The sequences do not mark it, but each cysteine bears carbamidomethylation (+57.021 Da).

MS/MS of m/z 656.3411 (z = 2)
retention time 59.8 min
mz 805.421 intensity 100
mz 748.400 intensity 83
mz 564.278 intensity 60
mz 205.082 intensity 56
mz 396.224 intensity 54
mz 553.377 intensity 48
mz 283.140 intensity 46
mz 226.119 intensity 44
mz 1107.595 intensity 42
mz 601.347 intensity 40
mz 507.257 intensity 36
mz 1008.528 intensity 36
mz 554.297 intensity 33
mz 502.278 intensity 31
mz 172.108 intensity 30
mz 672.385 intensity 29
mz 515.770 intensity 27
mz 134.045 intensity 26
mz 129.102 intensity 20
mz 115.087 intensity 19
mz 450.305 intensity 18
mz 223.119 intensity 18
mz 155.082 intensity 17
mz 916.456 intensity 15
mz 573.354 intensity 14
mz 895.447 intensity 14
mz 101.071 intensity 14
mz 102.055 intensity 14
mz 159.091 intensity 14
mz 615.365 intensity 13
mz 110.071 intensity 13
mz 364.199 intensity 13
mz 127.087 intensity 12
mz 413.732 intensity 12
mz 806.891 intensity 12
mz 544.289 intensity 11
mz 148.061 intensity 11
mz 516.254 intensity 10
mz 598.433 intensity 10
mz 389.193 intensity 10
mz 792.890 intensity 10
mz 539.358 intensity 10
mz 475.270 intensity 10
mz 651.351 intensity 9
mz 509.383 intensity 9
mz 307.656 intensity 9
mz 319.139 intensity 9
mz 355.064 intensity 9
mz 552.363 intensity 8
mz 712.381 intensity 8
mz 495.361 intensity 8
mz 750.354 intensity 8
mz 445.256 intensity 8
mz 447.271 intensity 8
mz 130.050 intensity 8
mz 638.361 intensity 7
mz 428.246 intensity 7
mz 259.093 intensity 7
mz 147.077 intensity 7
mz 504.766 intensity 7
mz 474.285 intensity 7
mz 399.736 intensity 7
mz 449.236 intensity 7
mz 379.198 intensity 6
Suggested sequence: (-17.03)-QLGPQGPPHLVAD
Posterior probability: 0.99
Modifications: cyclisation to pyroglutamate on the N-terminus
Molecular formula: C59H90N16O18
Matched intensity: 60%
Backbone bonds with an ion: 10 of 12
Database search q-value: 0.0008
Protein match: Gastrin (GAST, P01350)
Protein positions: 59-71
Species: Homo sapiens
Observed mass: 1310.668 Da
Order not fixed by the main ion series: Q1-G3
Assignments: y1+ at 134.045, y2+ at 205.082, y5+ at 554.297, y6+ at 651.351, y7+ at 748.400, y8+ at 805.421, y10++ at 515.770, b4+ at 379.198, b5+ at 507.257, b6+ at 564.278, b9+ at 895.447, b10+ at 1008.528, b10++ at 504.766, b11+ at 1107.595, y9-NH3+ at 916.456, internal GP-CO at 127.087, internal GP at 155.082, internal PQ at 226.119, internal GPQ at 283.140, internal GPPH at 389.193, internal LGPQ at 396.224, internal PPHL at 445.256, internal PHLV at 447.271, internal PPHLVA at 615.365, Imm-Q at 101.071, Imm-H at 110.071

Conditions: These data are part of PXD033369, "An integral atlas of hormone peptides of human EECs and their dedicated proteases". Organism(s): Homo sapiens. Experimental condition: genotype: wild type. Enzyme: none (no digestion step). MS/MS acquired on Orbitrap Exploris 480.